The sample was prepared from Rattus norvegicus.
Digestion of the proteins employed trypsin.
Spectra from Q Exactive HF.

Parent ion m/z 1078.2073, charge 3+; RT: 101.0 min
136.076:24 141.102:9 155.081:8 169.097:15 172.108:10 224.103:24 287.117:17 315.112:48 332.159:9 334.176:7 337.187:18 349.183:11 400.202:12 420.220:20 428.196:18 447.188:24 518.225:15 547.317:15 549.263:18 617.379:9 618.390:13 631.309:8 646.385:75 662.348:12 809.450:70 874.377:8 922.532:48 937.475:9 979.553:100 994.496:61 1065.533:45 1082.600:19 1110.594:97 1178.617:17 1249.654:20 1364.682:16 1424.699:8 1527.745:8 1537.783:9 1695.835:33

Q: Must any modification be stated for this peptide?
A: Yes. Present: a TMTpro tag on the N-terminus and carbamidomethylation on C11.

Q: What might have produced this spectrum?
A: [+304.2071]-GQGVYLGMPGC[+57.0215]LPAYDALAGQFIEASSR (confidence 99%)

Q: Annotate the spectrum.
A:
* 136.076 = immonium Y
* 141.102 = int PA-CO
* 155.081 = int PG
* 169.097 = int PA
* 315.112 = int PGC[+57.0215]
* 332.159 = y3-NH3
* 334.176 = int YLG
* 349.183 = y3
* 420.220 = y4
* 428.196 = int PGC[+57.0215]L
* 447.188 = int PAYD
* 518.225 = int PAYDA
* 547.317 = b3
* 549.263 = y5
* 618.390 = a4
* 631.309 = int PAYDAL
* 646.385 = b4
* 662.348 = y6
* 809.450 = b5
* 922.532 = b6
* 937.475 = y8
* 979.553 = b7
* 994.496 = y9
* 1065.533 = y10
* 1082.600 = a8
* 1110.594 = b8
* 1178.617 = y11
* 1249.654 = y12
* 1364.682 = y13
* 1424.699 = b11
* 1527.745 = y14
* 1537.783 = b12
* 1695.835 = y16

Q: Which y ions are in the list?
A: y3, y4, y5, y6, y8, y9, y10, y11, y12, y13, y14 and y16.

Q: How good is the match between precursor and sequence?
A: The m/z calculates to 1078.2079, so the error is -0.5 ppm.

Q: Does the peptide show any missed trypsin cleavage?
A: No, none.